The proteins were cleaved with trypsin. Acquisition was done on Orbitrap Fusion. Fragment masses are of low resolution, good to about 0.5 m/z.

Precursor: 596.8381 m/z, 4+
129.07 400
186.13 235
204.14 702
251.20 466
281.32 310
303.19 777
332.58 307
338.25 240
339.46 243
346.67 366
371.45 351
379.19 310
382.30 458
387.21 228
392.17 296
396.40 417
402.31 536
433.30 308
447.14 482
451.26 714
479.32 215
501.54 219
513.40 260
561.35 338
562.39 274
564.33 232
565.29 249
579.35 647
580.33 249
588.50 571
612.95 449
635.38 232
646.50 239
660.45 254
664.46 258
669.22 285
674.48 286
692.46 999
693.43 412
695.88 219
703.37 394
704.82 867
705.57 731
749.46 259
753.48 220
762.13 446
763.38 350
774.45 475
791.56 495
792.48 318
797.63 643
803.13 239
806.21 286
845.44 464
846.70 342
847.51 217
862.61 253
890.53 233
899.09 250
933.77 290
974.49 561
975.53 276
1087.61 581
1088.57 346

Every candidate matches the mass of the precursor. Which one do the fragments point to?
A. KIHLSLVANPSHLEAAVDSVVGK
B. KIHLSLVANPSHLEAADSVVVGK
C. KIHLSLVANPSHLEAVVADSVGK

Answer: B
How many b and y ions match? 28 for A, 31 for B and 25 for C.

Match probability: 99%
Annotation: y1-H2O 129.07; y2-H2O 186.13; y2 204.14; y5++ 251.20; y3 303.19; b6++ 346.67; b3 379.19; b7++ 396.40; y4 402.31; b12+++ 433.30; b5-H2O or b16+++ 561.35; y17+++ 565.29; b5 579.35; b5 iso1 580.33; y6 588.50; y12++ 612.95; a6 664.46; b6-H2O 674.48; b6 692.46; b6 iso1 693.43; y14-H2O++ 695.88; y7 703.37; y14++ 704.82; y15++ 762.13; y8 774.45; b7 791.56; b7 iso1 792.48; y16++ 797.63; b15++ 806.21; y9 845.44; b8 862.61; b17++ 899.09; y10 974.49; y10 iso1 975.53; y11 1087.61; y11 iso1 1088.57